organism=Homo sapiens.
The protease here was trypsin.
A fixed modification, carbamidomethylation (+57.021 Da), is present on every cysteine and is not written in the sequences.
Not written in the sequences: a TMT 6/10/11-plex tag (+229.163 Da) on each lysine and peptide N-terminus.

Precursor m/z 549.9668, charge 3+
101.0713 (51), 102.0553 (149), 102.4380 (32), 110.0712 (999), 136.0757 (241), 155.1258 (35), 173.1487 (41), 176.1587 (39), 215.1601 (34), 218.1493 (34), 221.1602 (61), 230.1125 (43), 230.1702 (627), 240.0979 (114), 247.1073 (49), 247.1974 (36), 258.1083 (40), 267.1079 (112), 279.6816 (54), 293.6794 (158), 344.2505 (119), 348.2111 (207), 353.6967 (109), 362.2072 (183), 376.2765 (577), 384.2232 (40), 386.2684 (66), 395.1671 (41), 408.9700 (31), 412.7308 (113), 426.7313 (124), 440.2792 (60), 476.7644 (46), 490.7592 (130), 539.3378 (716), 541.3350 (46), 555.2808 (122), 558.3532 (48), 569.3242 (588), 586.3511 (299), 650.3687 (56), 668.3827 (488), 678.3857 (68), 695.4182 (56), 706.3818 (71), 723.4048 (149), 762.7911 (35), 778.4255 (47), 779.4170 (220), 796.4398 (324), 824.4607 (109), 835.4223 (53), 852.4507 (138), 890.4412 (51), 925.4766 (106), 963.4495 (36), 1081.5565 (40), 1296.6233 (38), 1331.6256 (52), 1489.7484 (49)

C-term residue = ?
That is lysine (K).

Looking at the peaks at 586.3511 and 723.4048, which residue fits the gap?
The gap is 137.0537, which matches histidine (H), residue mass 137.0589.

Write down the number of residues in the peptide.
It has 9 residues.

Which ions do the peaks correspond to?
376.2765 y1 +K, 539.3378 y2 +Y, 668.3827 y3 +E, 796.4398 y4 +Q, 925.4766 y5 +E, 386.2684 b1 +R, 586.3511 b3 +AE, 293.6794 b3 2+, 723.4048 b4 +H, 362.2072 b4 2+, 852.4507 b5 +E, 426.7313 b5 2+, 490.7592 b6 2+ +Q, 555.2808 b7 2+ +E, 650.3687 y3-H2O, 778.4255 y4-H2O, 779.4170 y4-NH3, 440.2792 b2-NH3, 569.3242 b3-NH3, 706.3818 b4-NH3, 353.6967 b4-NH3 2+, 835.4223 b5-NH3, 558.3532 a3, 695.4182 a4, 824.4607 a5, 230.1125 internal-EQ-CO, 240.0979 internal-EQ-H2O, 258.1083 internal-EQ, 267.1079 internal-EH, 395.1671 internal-HEQ, 101.0713 immonium Q, 102.0553 immonium E, 110.0712 immonium H, 136.0757 immonium Y, 230.1702 tag ion

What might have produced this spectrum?
RAEHEQEYK (prob. 0.99)